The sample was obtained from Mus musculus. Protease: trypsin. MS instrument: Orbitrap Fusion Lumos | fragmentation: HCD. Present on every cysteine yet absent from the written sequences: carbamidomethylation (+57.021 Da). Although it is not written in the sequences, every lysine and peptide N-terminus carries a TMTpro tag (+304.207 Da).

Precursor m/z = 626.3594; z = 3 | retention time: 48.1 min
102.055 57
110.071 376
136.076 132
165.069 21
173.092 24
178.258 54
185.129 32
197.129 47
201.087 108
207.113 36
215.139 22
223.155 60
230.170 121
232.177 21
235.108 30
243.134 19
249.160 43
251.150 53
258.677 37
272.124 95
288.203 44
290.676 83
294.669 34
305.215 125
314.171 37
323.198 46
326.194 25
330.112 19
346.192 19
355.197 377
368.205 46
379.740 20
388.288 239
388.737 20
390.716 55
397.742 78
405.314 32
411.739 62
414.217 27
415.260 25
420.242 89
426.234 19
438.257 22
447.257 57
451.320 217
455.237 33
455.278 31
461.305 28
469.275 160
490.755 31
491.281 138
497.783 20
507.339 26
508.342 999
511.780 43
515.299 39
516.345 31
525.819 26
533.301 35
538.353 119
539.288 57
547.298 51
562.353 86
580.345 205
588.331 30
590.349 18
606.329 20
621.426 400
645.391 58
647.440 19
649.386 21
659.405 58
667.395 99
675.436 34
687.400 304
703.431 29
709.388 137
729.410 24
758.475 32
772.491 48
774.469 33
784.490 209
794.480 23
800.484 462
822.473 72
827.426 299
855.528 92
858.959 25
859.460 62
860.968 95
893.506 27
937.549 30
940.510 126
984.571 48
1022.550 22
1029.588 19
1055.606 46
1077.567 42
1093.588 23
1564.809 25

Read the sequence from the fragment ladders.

The uncharged mass of the precursor at m/z 626.3594 (3+) is 1876.056 Da.

We read the y series from the C-terminus, starting from water plus a proton (19.018):
y1 451.320: +432.302 = K(+304.21)
y2 538.353: +87.033 = S
y3 667.395: +129.042 = E
y4 827.426: +160.031 = C(+57.02)
y5 940.510: +113.084 = L/I
y6 1077.567: +137.057 = H
From the last y ion to the intact peptide (MH+): 799.50 = a gap (residues unknown)

From a start of one proton (1.007), the b ions read from the N-terminal end:
b1 420.242: +419.235 = D with the terminal +304.21
b2 491.281: +71.039 = A
b3 588.331: +97.050 = P
b4 687.400: +99.069 = V
b5 800.484: +113.084 = L/I
b6 937.549: +137.065 = H

The sequence assigned to this spectrum is DAPVLHICESK, and its computed mass is 1876.037 Da. Caveat: nothing in these steps tells L from I.

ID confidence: 0.90
Marked peaks: b5 = 800.484, immonium H = 110.071, b4 = 687.400, y4 = 827.426, y1 = 451.320, b6 2+ = 469.275, b2 = 491.281, y5 = 940.510, tag ion = 305.215, y2 = 538.353, y3 = 667.395, b1 = 420.242, a4 = 659.405, immonium E = 102.055, y6 2+ = 539.288, a5 = 772.491, y6 = 1077.567, b6 = 937.549, b3 = 588.331, y4 2+ = 414.217, b7 2+ = 525.819, y10 2+ = 729.410, y3-H2O = 649.386